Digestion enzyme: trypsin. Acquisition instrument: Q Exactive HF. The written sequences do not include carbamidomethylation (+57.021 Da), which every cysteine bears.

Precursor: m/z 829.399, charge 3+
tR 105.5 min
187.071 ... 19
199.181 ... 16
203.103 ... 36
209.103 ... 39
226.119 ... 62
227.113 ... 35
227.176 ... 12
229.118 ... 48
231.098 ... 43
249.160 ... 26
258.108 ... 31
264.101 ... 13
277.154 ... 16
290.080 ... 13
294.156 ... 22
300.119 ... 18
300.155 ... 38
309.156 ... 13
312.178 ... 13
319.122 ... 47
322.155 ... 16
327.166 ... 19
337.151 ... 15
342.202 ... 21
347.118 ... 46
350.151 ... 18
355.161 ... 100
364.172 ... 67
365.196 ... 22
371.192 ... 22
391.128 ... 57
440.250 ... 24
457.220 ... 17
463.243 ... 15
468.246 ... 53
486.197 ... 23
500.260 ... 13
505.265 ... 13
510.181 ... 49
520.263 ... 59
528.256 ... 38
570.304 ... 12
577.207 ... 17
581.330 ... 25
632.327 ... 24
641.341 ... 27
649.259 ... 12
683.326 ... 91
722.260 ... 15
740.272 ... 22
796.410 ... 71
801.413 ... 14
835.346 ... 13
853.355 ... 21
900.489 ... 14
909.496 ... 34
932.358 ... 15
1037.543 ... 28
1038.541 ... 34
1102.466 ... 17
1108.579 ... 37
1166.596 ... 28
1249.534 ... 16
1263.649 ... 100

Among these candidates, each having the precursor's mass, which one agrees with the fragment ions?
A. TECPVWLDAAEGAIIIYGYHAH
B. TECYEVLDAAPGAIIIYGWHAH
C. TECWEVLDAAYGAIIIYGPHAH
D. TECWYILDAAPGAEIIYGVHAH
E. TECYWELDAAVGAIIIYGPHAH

TECWYILDAAPGAEIIYGVHAH, candidate D.

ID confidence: 99%
Fragment annotation: y12 1263.649, DAAP internal 355.161, y6 683.326, y7 796.410, y3 364.172, APG internal 226.119, y5 520.263, b3 391.128, PGAEI internal 468.246, CWY internal 510.181, LD internal 229.118, CW-28 internal 319.122, CW internal 347.118, b2 231.098, y2-18 209.103, LDA internal 300.155, a2 203.103, y2 227.113, y8 909.496, y9 1038.541, DAA internal 258.108, y11 1166.596, YI-28 internal 249.160, PGAEII internal 581.330, y12^2+ 632.327, b5 740.272, GVH internal 294.156, GVHA internal 365.196, LDAA internal 371.192, b6 853.355, ILD internal 342.202, DA internal 187.071, WY internal 350.151, YGVH internal 457.220, b4 577.207, YI internal 277.154, WY-28 internal 322.155, IL-28 internal 199.181, b5-18 722.260, y4 463.243, b6-18 835.346, YILD internal 505.265, EC internal 290.080, IL internal 227.176